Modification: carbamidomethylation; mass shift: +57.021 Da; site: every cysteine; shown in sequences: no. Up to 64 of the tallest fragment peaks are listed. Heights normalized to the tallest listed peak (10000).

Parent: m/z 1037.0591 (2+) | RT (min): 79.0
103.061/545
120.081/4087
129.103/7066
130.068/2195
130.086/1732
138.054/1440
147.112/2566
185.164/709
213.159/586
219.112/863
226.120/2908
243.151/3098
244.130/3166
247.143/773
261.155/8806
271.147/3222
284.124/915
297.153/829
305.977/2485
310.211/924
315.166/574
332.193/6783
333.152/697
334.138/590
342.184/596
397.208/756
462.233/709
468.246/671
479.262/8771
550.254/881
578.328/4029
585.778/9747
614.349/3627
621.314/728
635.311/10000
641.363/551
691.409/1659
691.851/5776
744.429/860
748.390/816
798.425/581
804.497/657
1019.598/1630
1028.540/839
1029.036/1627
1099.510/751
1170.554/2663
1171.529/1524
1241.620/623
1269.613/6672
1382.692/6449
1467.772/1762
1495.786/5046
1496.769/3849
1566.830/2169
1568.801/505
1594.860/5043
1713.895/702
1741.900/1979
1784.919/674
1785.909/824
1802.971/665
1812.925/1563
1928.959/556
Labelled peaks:
y1 147.11
y2 261.16
y3 332.19
y4 479.26
y5 578.33
y6 691.41
y7 804.50
y13^2 744.43
y16 1802.97
b2 271.15
b3 342.18
b9 1099.51
b9^2 550.25
b10 1170.55
b10^2 585.78
b11 1269.61
b11^2 635.31
b12 1382.69
b12^2 691.85
b13 1495.79
b13^2 748.39
b14 1594.86
b15 1741.90
y1-H2O 129.10
y1-NH3 130.09
y2-NH3 244.13
y3-NH3 315.17
y4-NH3 462.23
y15-H2O 1713.90
y16-NH3 1785.91
a1 130.07
a2 243.15
a11 1241.62
precursor-NH3^2 1028.54
internal VL-CO 185.16
internal VL 213.16
internal FA 219.11
internal VF 247.14
F immonium 120.08
precursor-NH3^2 13C 1029.04
Peptide call: [Delta:H(2)C(2)]-MLAEDELRDAVLLVFANK
P(correct): 60%
Neutral mass: 2072.104 Da

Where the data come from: Biological source: Homo sapiens. Experimental condition: run type: fraction series; material: kidney cortex biopsy, pooled; fraction: gel slice 21. The digesting enzyme was trypsin. Instrument used: Q Exactive HF.